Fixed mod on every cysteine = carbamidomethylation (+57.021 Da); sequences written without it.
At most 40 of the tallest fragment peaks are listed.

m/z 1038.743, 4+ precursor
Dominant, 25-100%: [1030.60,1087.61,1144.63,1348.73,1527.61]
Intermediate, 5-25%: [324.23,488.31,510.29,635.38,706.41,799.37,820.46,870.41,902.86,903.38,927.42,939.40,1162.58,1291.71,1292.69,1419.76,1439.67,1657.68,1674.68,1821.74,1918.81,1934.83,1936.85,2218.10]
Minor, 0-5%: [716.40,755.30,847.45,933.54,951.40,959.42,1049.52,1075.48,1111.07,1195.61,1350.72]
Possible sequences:
- ADQINHMEGNNSTDFFLPILADCEAGFGGPLNAFELVK (fairly confident)
Bonds covered: 16 of 37; Protein: isocitrate lyase (NEMVEDRAFT_v1g179675, A7RM89); Protein positions: 121-158; Organism: Nematostella vectensis; Residues whose order the peaks leave open: A1-E8, G9-D14, P18-E24, E35-K38
Peak identities:
* 488.31 = y4
* 635.38 = y5
* 706.41 = y6
* 820.46 = y7
* 933.54 = y8
* 1030.60 = y9
* 1087.61 = y10
* 1144.63 = y11
* 1291.71 = y12
* 1348.73 = y13
* 1419.76 = y14
* 2218.10 = y21
* 939.40 = b8
* 1527.61 = b14
* 1674.68 = b15
* 1821.74 = b16
* 1934.83 = b17
* 755.30 = b14-H2O++
* 1657.68 = b15-NH3
* 902.86 = b16-NH3++
* 959.42 = b17-NH3++
* 324.23 = int. LPI
* 510.29 = int. PILAD

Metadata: Origin (species): Nematostella vectensis. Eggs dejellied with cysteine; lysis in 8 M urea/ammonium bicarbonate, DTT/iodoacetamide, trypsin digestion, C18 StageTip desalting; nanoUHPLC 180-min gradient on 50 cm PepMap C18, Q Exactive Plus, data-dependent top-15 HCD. The protease used was trypsin. The peak lists were processed by MaxQuant, which moves fragments of known charge to their 1+ m/z.